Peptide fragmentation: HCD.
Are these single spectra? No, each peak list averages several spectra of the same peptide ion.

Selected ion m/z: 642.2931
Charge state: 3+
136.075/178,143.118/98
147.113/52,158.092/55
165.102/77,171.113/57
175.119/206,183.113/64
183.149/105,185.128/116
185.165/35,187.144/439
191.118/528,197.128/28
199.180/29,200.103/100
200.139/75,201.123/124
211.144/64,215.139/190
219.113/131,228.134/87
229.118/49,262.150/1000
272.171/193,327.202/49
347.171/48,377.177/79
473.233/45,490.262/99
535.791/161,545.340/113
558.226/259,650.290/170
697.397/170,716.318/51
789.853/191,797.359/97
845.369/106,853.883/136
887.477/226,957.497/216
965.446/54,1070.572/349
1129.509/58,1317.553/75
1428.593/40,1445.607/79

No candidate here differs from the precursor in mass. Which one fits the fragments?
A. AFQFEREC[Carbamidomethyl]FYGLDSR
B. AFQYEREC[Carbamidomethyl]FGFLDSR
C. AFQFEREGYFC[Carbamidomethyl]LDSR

Selected: C, AFQFEREGYFC[Carbamidomethyl]LDSR. For the b and y ions, the match counts are 9 for A, 8 for B and 12 for C.

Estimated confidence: firm, 99%
Annotation: 136.075 -> immonium Y, 158.092 -> y1-NH3, 175.119 -> y1, 191.118 -> a2, 201.123 -> int(LD-CO), 219.113 -> b2, 229.118 -> int(LD), 262.150 -> y2, 347.171 -> b3, 377.177 -> y3, 473.233 -> y4-NH3, 490.262 -> y4, 650.290 -> y5, 716.318 -> y11++, 789.853 -> y12++, 797.359 -> y6, 845.369 -> y13-NH3++, 853.883 -> y13++, 965.446 -> b8